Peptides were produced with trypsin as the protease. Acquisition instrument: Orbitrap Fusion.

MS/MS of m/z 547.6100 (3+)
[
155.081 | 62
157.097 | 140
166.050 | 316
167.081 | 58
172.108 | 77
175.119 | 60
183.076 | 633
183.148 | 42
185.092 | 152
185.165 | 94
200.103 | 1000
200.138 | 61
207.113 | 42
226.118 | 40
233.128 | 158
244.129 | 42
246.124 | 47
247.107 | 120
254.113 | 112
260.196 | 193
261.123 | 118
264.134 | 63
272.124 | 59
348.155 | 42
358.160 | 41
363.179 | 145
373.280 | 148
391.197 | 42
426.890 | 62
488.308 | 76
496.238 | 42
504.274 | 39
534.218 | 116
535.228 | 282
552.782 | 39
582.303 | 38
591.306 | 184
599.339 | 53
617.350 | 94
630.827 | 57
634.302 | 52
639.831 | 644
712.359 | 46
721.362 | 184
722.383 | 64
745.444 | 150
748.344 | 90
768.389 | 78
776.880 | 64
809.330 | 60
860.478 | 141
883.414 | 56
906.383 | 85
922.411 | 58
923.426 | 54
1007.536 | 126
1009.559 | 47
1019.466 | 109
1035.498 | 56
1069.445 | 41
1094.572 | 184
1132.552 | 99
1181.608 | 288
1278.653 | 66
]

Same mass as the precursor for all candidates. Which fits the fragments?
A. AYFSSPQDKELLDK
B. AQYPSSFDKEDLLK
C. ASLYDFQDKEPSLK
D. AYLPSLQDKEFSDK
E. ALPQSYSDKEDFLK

(B)
Ion types: b and y; matched: 4 for A, 15 for B, 1 for C, 1 for D and 1 for E.

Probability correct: 0.99
What each peak is: 260.196 (y_2) | 373.280 (y_3) | 488.308 (y_4) | 617.350 (y_5) | 745.444 (y_6) | 860.478 (y_7) | 1007.536 (y_8) | 504.274 (y_8++) | 1094.572 (y_9) | 1181.608 (y_10) | 591.306 (y_10++) | 1278.653 (y_11) | 639.831 (y_11++) | 426.890 (y_11+++) | 721.362 (y_12++) | 200.103 (b_2) | 599.339 (y_5-H2O) | 582.303 (y_10-H2O++) | 630.827 (y_11-H2O++) | 712.359 (y_12-H2O++) | 776.880 (y_13-NH3++) | 183.076 (b_2-NH3) | 172.108 (a_2) | 157.097 (int PS-CO) | 167.081 (int PS-H2O) | 185.092 (int PS) | 233.128 (int YP-CO) | 244.129 (int DK) | 254.113 (int PSS-H2O) | 261.123 (int YP) | 272.124 (int PSS) | 348.155 (int YPS) | 358.160 (int EDL) | 391.197 (int FDK) | 534.218 (int PSSFD)
Probable co-eluting peptide: AKVPIGSLENVGDGMR (3+), giving 175.119 (y_1) | 200.138 (b_2) | 363.179 (y_3) | 535.228 (y_5) | 634.302 (y_6) | 748.344 (y_7)